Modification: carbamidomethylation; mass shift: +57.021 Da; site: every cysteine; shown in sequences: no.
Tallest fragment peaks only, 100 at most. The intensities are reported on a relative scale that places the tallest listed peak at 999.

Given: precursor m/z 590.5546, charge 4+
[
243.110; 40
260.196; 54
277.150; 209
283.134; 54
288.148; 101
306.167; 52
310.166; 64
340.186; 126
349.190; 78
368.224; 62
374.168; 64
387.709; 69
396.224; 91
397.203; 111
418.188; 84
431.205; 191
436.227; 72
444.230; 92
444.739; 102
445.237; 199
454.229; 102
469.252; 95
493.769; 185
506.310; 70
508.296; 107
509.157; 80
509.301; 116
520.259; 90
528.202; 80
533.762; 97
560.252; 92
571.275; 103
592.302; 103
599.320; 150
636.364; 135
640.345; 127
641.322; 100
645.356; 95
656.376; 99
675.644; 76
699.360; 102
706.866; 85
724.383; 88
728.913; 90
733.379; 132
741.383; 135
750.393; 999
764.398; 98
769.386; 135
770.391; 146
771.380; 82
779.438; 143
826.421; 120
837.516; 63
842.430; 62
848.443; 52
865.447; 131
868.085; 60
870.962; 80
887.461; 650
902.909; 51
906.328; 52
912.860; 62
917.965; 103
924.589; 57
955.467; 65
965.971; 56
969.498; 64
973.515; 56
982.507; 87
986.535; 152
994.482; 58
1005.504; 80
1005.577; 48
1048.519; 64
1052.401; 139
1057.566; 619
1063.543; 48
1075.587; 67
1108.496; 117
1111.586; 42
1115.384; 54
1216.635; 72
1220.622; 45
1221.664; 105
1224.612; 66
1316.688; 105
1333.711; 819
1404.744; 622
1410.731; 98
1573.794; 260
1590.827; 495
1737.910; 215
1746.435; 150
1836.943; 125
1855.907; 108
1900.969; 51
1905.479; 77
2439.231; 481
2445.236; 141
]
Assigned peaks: y4 508.296, y5 +Q 636.364, y6 +N 750.393, y7 +H 887.461, y7^2 444.230, y8 +V 986.535, y8^2 493.769, y9 +A 1057.566, y10 +Y 1220.622, y11 +L 1333.711, y11^3 445.237, y12 +A 1404.744, y13 +W 1590.827, y14 +F 1737.910, y15^2 +P 917.965, y16^2 +E 982.507, b5 396.224, b8 +EPF 769.386, b9 +W 955.467, y5-17^2 310.166, y6-17 733.379, y8-17 969.498, y11-17 1316.688, y13-17 1573.794, b18-18^2 965.971, int NQ 243.110, int PLE 340.186, int EPF 374.168, int PFW 431.205, int EPFW 560.252, int PLEPFW 770.391
Leading candidate: AGGPLEPFWALYAVHNQPHVR
Probability: 0.99
Modifications: none
Error: -5.5 ppm
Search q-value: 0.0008
Taxon: Mus musculus
Observed mass: 2358.189 Da
Peptide ends: one end was not made by the enzyme

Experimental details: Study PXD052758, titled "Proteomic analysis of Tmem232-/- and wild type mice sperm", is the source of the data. organism=Mus musculus. Sample conditions: material: sperm from caudal epididymis; time: 8 weeks old; multiplexed genotypes: Tmem232 knockout and wild type. The digestion used trypsin. Spectrometer: timsTOF Pro. Fragment m/z values are singly charged equivalents where a charge could be assigned, and as recorded otherwise.